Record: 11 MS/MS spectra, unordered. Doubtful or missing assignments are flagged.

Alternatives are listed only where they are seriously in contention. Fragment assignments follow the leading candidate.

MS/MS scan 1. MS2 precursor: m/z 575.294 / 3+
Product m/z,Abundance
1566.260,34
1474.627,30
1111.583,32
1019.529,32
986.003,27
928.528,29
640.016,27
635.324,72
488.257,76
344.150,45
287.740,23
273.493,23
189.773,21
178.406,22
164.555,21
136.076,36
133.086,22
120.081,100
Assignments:
- imm. F, 120.081
- y_4, 488.257
- y_5, 635.324
- b_3, 344.150
- imm. Y, 136.076
Match: LDDIVAAYDLFANQR (0.60)

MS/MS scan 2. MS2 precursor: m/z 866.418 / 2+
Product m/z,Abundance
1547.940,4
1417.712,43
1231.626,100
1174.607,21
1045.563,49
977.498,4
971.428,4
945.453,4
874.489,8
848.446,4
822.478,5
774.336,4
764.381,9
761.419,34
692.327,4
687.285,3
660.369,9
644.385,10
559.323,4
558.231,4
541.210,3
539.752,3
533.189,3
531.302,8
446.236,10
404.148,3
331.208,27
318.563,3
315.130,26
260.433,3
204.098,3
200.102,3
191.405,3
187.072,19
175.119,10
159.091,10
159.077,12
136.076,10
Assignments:
- y_12, 1231.626
- y_10, 1045.563
- y_13, 1417.712
- y_7, 761.419
- y_3, 331.208
- b_3, 315.130
- y_11, 1174.607
- b_2, 187.072
- a_2, 159.077
- y_4, 446.236
- imm. W, 159.091
- y_1, 175.119
- y_14-H2O++, 764.381
- y_6, 660.369
- y_5, 559.323
- b_9, 971.428
- b_5, 558.231
- internal AQ, 200.102
- b_5-NH3, 541.210
Match: DAQWGEGNITTLDGVR (0.99)
Intensity explained: 81%
Bonds covered: 11 of 15
Order taken from the database: D1-A2, G7-I9, G14-V15

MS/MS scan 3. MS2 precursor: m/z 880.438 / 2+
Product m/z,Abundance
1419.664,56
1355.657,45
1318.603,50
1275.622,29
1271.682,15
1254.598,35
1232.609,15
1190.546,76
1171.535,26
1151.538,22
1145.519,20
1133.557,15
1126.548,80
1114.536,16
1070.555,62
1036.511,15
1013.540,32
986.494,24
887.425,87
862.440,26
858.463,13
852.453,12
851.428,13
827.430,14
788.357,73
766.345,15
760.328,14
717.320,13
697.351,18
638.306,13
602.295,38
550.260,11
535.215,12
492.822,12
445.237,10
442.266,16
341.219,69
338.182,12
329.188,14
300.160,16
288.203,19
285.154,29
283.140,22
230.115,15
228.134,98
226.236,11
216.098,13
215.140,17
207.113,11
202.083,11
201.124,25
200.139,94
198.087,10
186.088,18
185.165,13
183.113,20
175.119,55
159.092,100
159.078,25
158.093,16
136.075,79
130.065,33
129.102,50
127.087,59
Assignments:
- b_2, 228.134
- a_2, 200.139
- y_7, 887.425
- y_10-CH4SO, 1126.548
- imm. Y, 136.075
- y_10, 1190.546
- y_6, 788.357
- b_3, 341.219
- y_12, 1419.664
- y_1, 175.119
- y_11, 1318.603
- y_12-CH4SO, 1355.657
- y_4, 602.295
- y_8, 986.494
- internal QG, 186.088
- internal LT, 215.140
- b_4, 442.266
- y_1-NH3, 158.093
- internal TQ, 230.115
- y_5, 717.320
- y_2, 338.182
Match: NLLTQGM[Oxidation]VVADTYYR (0.99)
Intensity explained: 52%
Bonds covered: 11 of 14
Order taken from the database: N1-L2, G6-M7, T12-Y13

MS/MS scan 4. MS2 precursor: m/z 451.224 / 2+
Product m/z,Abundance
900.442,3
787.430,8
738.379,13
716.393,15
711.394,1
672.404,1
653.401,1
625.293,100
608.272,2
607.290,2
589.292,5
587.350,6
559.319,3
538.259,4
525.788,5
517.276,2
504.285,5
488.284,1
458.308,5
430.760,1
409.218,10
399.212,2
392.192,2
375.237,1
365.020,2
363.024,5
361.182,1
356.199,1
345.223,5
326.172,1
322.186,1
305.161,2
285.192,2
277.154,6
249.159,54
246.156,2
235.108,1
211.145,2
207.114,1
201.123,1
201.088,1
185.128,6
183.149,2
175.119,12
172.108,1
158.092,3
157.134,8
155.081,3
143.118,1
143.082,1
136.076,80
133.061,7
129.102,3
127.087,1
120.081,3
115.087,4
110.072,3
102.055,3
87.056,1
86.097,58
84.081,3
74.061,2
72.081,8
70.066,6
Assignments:
- y_5, 625.293
- imm. Y, 136.076
- imm. L/I, 86.097
- a_2, 249.159
- y_6, 738.379
- y_1, 175.119
- y_3, 409.218
- b_2, 277.154
- y_4, 538.259
- imm. E, 102.055
- y_1-NH3, 158.092
- imm. F, 120.081
- y_3-NH3, 392.192
- y_5-NH3, 608.272
- y_5-H2O, 607.290
- y_2-NH3, 305.161
- internal SF, 235.108
- y_6-NH3++, 361.182
- internal SF-CO, 207.114
- internal IS, 201.123
- y_2, 322.186
Match: YISESFR (0.99)
Intensity explained: 71%
Bonds covered: 6 of 6
Order taken from the database: none

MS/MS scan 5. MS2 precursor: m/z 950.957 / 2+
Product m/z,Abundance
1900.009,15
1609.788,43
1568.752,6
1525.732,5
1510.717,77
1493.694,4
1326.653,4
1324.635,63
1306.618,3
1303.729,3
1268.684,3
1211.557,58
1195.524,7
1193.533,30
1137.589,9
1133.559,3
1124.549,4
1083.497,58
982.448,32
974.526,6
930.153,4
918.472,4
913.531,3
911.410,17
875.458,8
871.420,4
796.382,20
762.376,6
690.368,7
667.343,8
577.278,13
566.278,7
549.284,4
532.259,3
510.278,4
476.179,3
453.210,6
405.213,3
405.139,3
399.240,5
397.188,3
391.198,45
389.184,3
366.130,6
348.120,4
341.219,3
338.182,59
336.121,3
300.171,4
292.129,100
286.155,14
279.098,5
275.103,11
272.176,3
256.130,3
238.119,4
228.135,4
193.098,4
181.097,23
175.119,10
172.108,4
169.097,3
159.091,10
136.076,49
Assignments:
- b_2, 292.129
- y_12, 1510.717
- y_11, 1324.635
- y_2, 338.182
- y_10, 1211.557
- y_9, 1083.497
- imm. Y, 136.076
- b_3, 391.198
- y_13, 1609.788
- y_8, 982.448
- y_6, 796.382
- y_7, 911.410
- internal VW, 286.155
- b_4, 577.278
- b_2-NH3, 275.103
- y_1, 175.119
- imm. W, 159.091
- y_5, 667.343
- b_5, 690.368
- y_3, 453.210
- internal DY, 279.098
- internal VWL, 399.240
- internal QV, 228.135
- y_12-NH3, 1493.694
- a_4, 549.284
- internal WL, 300.171
- internal WL-CO, 272.176
- y_11-H2O, 1306.618
Match: YQVWLQTADETLDYR (0.99)
Intensity explained: 78%
Bonds covered: 12 of 14
Order taken from the database: Y1-Q2, T11-L12

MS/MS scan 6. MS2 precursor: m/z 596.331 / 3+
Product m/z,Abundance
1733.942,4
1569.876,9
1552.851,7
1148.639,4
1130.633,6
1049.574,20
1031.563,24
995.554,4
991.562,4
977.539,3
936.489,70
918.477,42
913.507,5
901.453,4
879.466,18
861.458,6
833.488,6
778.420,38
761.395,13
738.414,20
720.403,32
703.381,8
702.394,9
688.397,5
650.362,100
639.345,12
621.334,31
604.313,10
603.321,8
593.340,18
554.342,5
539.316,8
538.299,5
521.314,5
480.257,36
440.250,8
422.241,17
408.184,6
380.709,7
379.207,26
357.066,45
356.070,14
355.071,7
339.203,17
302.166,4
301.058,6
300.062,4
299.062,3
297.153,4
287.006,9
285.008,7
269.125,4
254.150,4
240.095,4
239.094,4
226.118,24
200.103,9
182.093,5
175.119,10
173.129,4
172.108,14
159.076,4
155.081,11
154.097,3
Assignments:
- y_6, 650.362
- y_9, 936.489
- y_9-H2O, 918.477
- y_7, 778.420
- y_4, 480.257
- b_7-H2O, 720.403
- b_6-H2O, 621.334
- y_3, 379.207
- internal PQ, 226.118
- y_10-H2O, 1031.563
- b_7, 738.414
- y_10, 1049.574
- y_5, 593.340
- y_8, 879.466
- internal PQL, 339.203
- a_2, 172.108
- y_7-NH3, 761.395
- b_6, 639.345
- y_1, 175.119
- y_15-H2O, 1569.876
- b_2, 200.103
- internal PQLT, 440.250
- internal PQLTV, 539.316
- y_7-H2O++, 380.709
- b_8-H2O, 833.488
- b_4-NH3, 408.184
- y_8-H2O, 861.458
- y_11-H2O, 1130.633
- b_2-H2O, 182.093
- b_5, 538.299
- internal GT, 159.076
- b_3, 297.153
- y_11, 1148.639
- b_10-H2O, 991.562
Match: QAPQLTVLGTQGLTGFR (0.99)
Intensity explained: 74%
Bonds covered: 13 of 16
Order taken from the database: Q1-A2, Q4-L5, G15-F16

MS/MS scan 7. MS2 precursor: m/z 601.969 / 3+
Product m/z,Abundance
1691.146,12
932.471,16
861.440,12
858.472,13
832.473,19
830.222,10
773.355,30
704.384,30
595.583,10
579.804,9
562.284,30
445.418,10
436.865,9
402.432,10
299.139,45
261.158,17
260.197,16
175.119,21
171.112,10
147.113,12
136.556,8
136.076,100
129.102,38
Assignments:
- y_1-H2O, 129.102
- y_6, 562.284
- b_7, 773.355
- y_3, 261.158
- y_10, 932.471
- y_1, 147.113
- y_9, 861.440
Match: KIDGC[Carbamidomethyl]QAVADAITAEGGK (0.90)
Intensity explained: 32%
Bonds covered: 6 of 17
Order taken from the database: K1-A7, D10-I12, T13-E15

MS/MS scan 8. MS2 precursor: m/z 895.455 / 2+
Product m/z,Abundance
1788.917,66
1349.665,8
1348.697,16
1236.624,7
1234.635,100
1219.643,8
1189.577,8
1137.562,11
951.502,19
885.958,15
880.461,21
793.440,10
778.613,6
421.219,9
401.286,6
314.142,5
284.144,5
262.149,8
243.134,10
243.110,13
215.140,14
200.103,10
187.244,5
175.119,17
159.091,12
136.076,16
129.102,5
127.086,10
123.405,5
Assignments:
- y_10, 1234.635
- y_7, 880.461
- y_8, 951.502
- y_1, 175.119
- imm. Y, 136.076
- y_11, 1348.697
- a_2, 215.140
- internal QN, 243.110
- imm. W, 159.091
- y_9, 1137.562
- y_6, 793.440
- internal AQ, 200.103
- b_2, 243.134
Match: ELAQNPWASGVLYWR (0.99)
Intensity explained: 61%
Bonds covered: 8 of 14
Order taken from the database: E1-L2, A3-Q4, G10-W14

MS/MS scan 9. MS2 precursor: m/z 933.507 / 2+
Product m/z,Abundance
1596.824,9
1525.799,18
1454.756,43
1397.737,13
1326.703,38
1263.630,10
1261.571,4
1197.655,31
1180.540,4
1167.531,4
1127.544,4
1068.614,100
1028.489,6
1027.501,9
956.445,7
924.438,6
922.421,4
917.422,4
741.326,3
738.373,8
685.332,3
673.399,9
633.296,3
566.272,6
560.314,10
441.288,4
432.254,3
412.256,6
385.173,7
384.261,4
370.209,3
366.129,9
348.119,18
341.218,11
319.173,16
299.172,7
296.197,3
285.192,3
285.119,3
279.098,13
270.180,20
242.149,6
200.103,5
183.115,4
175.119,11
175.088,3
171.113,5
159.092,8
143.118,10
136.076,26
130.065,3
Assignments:
- y_10, 1068.614
- y_14, 1454.756
- y_12, 1326.703
- y_11, 1197.655
- b_3, 270.180
- y_15, 1525.799
- y_3, 319.173
- y_13, 1397.737
- b_4, 341.218
- y_1, 175.119
- a_2, 143.118
- y_5, 560.314
- y_6, 673.399
- y_16, 1596.824
- internal NAI, 299.172
- b_5, 412.256
- internal LQ, 242.149
- b_2, 171.113
- internal AAG, 200.103
- a_5, 384.261
- y_4, 432.254
Match: GIVAAGAEEPNAILQIGSR (0.99)
Intensity explained: 66%
Bonds covered: 13 of 18
Order taken from the database: G1-I2, P10-I13, G17-S18

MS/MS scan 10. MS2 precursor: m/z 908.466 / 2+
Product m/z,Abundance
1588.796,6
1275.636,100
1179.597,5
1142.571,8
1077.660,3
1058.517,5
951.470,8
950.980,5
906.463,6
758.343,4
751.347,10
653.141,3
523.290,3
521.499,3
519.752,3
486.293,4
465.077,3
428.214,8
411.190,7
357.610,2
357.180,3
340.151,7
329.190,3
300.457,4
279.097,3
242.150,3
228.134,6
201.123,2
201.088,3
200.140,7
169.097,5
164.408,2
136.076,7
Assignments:
- y_12, 1275.636
- b_4, 428.214
- a_2, 200.140
- b_4-NH3, 411.190
- b_3-NH3, 340.151
- b_2, 228.134
- b_10-H2O, 906.463
- y_15, 1588.796
- internal EA, 201.088
- b_3, 357.180
- b_5-H2O, 523.290
Match: QVEALPGSAALAFEEQR (0.90)
Intensity explained: 63%
Bonds covered: 4 of 16
Order taken from the database: Q1-V2, P6-R17

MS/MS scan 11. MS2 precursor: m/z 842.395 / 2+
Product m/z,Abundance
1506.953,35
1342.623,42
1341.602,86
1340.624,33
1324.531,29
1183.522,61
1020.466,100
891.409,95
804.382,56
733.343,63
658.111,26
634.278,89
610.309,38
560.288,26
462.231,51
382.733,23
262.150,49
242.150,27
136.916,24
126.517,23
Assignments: nothing assigned
Match: unknown

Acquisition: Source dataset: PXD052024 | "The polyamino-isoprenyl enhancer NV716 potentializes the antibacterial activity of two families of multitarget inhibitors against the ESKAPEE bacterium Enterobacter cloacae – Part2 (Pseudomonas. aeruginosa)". The biological source of the sample is Pseudomonas aeruginosa BWHPSA046. Target proteins of the cyclophostin/cyclipostin analog inhibitor probe CyC32yne were captured from a total lysate of Pseudomonas aeruginosa PAO1 by click-chemistry activity-based protein profiling. Probe-treated lysate was compared with a DMSO control lysate by label-free proteomics. Lysate (1 mg/mL) incubated with CyC32yne 200 µM or DMSO overnight; click reaction with desthiobiotin-PEG3-azide; acetone precipitation; streptavidin enrichment; in-gel trypsin digestion; nanoLC-MS/MS on Q Exactive Plus (HCD). Digestion protease: trypsin. Which instrument? Q Exactive Plus. Fragment peaks have been charge-reduced to 1+ wherever their charge could be determined.